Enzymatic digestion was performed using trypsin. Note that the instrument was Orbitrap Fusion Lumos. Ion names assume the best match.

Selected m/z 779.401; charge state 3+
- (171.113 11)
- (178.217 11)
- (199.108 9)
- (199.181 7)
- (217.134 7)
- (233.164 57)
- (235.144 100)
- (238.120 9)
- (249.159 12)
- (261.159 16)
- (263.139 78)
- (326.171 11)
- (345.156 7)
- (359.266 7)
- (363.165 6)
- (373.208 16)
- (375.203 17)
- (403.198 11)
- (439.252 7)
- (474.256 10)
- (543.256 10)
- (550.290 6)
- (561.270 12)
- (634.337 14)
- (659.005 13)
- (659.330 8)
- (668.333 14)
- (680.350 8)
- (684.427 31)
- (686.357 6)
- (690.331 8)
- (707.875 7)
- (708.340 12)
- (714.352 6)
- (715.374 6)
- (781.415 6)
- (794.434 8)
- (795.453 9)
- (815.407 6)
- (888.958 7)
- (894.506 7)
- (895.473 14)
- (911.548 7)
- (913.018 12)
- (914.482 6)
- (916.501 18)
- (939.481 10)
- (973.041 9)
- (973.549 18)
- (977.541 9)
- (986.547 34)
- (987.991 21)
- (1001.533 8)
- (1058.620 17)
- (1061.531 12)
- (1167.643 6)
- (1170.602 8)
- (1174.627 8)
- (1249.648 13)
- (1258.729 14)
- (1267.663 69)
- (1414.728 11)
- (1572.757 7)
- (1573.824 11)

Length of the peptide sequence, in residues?
The peptide is 20 residues long.

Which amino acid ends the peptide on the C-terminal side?
Lysine, symbol K.

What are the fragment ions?
171.113 = internal-PT-CO; 199.108 = internal-PT; 235.144 = a2; 263.139 = b2; 363.165 = internal-GFSA; 373.208 = y3; 403.198 = internal-PTGF; 474.256 = y4; 561.270 = internal-PTGFSA; 634.337 = y10++; 659.005 = y17+++; 668.333 = y5; 707.875 = y11++; 781.415 = y6; 888.958 = y15++; 894.506 = y7; 939.481 = y16++; 987.991 = y17++; 1170.602 = y9; 1249.648 = y10-H2O; 1267.663 = y10; 1414.728 = y11

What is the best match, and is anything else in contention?
VYVPTGFSAFPFELLH(cam)TPEK
Confidence: 90%
Competing matches: none